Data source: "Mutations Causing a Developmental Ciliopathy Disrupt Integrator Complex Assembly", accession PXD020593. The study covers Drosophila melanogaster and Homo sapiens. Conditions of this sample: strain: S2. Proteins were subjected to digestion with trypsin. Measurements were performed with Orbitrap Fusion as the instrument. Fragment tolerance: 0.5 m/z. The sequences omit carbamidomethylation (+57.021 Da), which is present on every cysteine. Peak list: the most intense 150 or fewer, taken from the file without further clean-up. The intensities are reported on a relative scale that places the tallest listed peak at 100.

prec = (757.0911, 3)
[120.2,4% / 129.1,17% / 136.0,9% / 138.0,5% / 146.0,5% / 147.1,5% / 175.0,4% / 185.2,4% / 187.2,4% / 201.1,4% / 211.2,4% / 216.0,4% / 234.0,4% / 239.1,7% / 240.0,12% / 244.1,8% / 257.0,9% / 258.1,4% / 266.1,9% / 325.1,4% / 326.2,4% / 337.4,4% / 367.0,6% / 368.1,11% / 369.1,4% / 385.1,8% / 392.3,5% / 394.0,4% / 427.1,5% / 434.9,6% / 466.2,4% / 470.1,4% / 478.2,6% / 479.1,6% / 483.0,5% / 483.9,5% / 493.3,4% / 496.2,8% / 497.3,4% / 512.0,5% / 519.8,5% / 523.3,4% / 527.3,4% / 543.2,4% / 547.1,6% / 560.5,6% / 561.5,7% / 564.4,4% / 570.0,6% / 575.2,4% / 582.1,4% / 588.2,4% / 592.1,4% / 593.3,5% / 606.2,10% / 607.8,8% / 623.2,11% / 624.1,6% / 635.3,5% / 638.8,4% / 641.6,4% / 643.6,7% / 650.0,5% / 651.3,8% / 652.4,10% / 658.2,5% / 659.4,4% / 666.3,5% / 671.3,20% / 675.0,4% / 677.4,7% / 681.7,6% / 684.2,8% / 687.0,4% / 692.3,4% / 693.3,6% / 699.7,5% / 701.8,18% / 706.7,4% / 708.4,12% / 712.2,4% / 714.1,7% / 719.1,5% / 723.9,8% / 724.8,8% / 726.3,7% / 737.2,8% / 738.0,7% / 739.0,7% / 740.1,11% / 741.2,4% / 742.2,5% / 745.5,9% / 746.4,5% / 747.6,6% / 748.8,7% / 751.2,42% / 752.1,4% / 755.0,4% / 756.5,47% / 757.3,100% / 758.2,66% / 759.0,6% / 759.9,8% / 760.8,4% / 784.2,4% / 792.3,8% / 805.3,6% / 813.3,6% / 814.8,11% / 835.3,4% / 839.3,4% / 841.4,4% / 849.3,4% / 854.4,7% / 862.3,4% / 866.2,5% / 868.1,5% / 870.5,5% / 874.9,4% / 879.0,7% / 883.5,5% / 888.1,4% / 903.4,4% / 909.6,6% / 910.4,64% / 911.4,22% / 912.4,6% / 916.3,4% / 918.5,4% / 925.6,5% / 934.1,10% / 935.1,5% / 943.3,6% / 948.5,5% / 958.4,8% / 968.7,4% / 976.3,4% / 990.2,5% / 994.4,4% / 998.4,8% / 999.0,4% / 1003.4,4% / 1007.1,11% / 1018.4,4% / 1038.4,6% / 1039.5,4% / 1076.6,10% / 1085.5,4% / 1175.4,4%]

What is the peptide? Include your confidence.
QQQQQILVQHKPAPTLQQR
How sure: confident

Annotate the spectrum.
ion	m/z
y1	175.0
b2-H2O	239.1
b2	257.0
b3	385.1
b4-NH3	496.2
y9 2+	519.8
b5-H2O or y16-H2O 3+	623.2
y11 2+	652.4
b11-H2O 2+	671.3
y12 2+	701.8
prec-H2O 3+	751.2
y15 2+	879.0
y8	910.4
y8 isotope	911.4
y16 2+	943.3
y17 2+	1007.1